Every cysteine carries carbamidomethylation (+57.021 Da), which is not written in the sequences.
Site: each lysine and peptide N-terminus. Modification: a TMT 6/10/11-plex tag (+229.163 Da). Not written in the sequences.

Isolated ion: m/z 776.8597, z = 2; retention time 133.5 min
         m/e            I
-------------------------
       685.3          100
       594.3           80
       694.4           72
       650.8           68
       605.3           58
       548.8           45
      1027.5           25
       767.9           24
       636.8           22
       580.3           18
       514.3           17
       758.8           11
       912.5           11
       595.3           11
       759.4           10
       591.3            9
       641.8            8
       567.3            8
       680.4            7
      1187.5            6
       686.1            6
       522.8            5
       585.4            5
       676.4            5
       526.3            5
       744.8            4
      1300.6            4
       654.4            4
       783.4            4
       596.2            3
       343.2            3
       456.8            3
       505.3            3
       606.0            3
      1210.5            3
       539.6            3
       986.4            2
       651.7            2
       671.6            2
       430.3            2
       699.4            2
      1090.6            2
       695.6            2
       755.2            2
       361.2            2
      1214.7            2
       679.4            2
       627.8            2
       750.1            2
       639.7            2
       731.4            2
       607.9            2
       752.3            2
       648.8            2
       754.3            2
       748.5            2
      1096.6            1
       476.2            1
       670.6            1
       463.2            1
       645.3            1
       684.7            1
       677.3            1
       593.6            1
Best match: ISHSEEDCLSF
Certainty: 99%
Molecular formula: C63[13C]4H102N15[15N]O24S
Share of listed intensity explained: 62%
Cleavages seen: 10 of 10
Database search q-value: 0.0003
Species: Rattus norvegicus
Termini: one end was not made by the enzyme
Ion assignments: 343.2 b(1) | 430.3 b(2) | 514.3 b(7) 2+ | 526.3 y(4) | 567.3 b(3) | 594.3 b(8) 2+ | 606.0 y(10) 2+ | 641.8 b(9)-H2O 2+ | 650.8 b(9) 2+ | 654.4 b(4) | 685.3 b(10)-H2O 2+ | 694.4 b(10) 2+ | 767.9 parent-H2O 2+ | 783.4 b(5) | 912.5 b(6) | 986.4 y(8) | 1027.5 b(7) | 1187.5 b(8) | 1210.5 y(10) | 1300.6 b(9)

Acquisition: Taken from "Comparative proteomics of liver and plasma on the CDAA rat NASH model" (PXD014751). Sample source (organism): Rattus norvegicus. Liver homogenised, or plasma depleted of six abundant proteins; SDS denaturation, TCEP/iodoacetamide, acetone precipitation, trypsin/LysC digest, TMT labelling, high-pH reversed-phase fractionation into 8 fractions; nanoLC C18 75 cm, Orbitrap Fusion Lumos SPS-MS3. The enzyme used for digestion was trypsin. Mass spectrometer Orbitrap Fusion Lumos, fragmentation CID. Fragment m/z values are accurate only to about 0.5.